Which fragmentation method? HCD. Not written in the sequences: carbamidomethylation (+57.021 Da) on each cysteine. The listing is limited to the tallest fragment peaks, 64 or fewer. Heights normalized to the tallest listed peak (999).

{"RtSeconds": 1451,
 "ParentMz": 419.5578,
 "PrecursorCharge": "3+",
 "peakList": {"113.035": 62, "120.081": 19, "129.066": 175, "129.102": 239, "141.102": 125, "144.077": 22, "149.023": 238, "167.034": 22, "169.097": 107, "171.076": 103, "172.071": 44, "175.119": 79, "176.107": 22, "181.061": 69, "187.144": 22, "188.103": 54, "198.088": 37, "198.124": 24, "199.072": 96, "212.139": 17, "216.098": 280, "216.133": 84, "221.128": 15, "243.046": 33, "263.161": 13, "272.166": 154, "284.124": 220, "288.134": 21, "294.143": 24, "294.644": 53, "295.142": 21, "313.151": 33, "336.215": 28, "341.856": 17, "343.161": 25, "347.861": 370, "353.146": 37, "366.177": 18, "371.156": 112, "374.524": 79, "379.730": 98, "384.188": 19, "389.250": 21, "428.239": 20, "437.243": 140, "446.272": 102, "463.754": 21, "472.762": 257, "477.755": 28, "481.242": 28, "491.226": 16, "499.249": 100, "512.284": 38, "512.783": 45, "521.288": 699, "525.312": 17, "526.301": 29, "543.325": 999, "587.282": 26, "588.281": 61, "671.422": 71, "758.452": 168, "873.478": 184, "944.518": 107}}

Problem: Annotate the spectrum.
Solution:
ion	m/z
int PA-CO	141.102
int PA	169.097
y1	175.119
a2	188.103
b2-H2O	198.088
int SK-H2O	198.124
b2-NH3	199.072
b2	216.098
int SK	216.133
y5-H2O(2+)	263.161
y5(2+)	272.166
int PAD	284.124
b3-H2O	295.142
b3	313.151
y6(2+)	336.215
y10(3+)	347.861
b4-H2O	366.177
int PADS	371.156
y7(2+)	379.730
b4	384.188
y3	389.250
y8-H2O(2+)	428.239
y8(2+)	437.243
y4	446.272
y9-H2O(2+)	463.754
y9(2+)	472.762
int PADSK	499.249
y10-H2O(2+)	512.284
y10-H2O(2+)+i	512.783
y10(2+)	521.288
y5-H2O	525.312
y5-NH3	526.301
y5	543.325
y6	671.422
y7	758.452
y8	873.478
y9	944.518

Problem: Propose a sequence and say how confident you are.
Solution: TNPADSKPGTIR (near certain, 99%)